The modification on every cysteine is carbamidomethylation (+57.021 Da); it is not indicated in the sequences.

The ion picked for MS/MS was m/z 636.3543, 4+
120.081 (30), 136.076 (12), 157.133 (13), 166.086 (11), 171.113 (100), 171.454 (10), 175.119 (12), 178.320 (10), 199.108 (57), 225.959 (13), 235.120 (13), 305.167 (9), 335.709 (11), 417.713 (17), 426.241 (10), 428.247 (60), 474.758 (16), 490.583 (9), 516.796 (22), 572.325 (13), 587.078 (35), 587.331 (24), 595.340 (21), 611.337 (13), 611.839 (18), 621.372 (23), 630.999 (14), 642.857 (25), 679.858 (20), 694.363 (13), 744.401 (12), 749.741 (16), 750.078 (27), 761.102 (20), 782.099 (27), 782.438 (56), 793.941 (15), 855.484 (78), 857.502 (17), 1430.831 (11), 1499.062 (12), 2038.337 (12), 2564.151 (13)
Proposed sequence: TPPPELLHM[+15.9949]LITAGSIPHVTVFR
Estimated probability: 0.90
Modified residues: oxidation on M9
Calculated mass: 2541.3778 Da
Error: +4.1 ppm
Bonds covered: 6 of 22
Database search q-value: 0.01
Precursor neutral mass: 2541.388 Da
Order not fixed by the main ion series: T1-P2, P3-I11, T12-G14, S15-I16, P17-H18, V19-F22
Marked peaks:
- a2, 171.113
- y7, 855.484
- y7(2+), 428.247
- b2, 199.108
- y21(3+)+i, 782.438
- immonium F, 120.081
- y21(3+), 782.099
- y12(2+), 642.857
- y5, 621.372
- int(PH), 235.120
- y1, 175.119
- b14(2+), 744.401

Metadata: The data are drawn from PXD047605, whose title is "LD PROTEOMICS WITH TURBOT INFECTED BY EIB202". The biological material was derived from Scophthalmus maximus. Recorded for this sample: material: liver lipid droplets; time: 48 hours post-injection; treatment: PBS injection (control). For digestion, trypsin was used. Acquired on Q Exactive HF with HCD.